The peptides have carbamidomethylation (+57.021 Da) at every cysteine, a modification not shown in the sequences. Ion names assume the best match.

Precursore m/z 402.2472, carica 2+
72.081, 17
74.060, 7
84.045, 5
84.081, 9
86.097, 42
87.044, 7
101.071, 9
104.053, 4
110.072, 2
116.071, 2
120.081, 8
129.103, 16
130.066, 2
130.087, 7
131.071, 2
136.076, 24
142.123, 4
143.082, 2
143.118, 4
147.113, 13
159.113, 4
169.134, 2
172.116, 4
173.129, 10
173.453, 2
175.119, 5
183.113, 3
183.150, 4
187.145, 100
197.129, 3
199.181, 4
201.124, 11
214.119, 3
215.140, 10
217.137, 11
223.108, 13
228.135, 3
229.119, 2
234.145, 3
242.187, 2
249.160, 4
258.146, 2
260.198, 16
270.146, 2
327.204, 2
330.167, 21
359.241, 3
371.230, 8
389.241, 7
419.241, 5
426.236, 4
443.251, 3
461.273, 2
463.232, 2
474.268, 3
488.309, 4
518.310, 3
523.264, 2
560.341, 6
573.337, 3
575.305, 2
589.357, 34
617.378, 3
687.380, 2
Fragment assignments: 147.113 = y1; 260.198 = y2; 389.241 = y3; 488.309 = y4; 589.357 = y5; 215.140 = b2; 129.103 = y1-H2O; 130.087 = y1-NH3; 242.187 = y2-H2O; 371.230 = y3-H2O; 197.129 = b2-H2O; 74.060 = a1; 187.145 = a2; 173.129 = internal TV-CO; 183.113 = internal TV-H2O; 201.124 = internal TV; 229.119 = internal VE; 330.167 = internal TVE; 443.251 = internal ITVE; 72.081 = immonium V; 84.045 = immonium E-H2O; 84.081 = immonium K-NH3; 86.097 = immonium L/I
Peptide matches:
  TITVEIK	60%
  LTLSELK	25%
  TLDITIK	10%
More than one sequence is compatible with the scan.
Precursor neutral mass: 802.480 Da

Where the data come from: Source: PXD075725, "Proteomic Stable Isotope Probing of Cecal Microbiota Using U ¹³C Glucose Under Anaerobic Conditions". Protein cleavage by trypsin. The peptide ions were fragmented by HCD; the mass spectrometer was Orbitrap Fusion Lumos.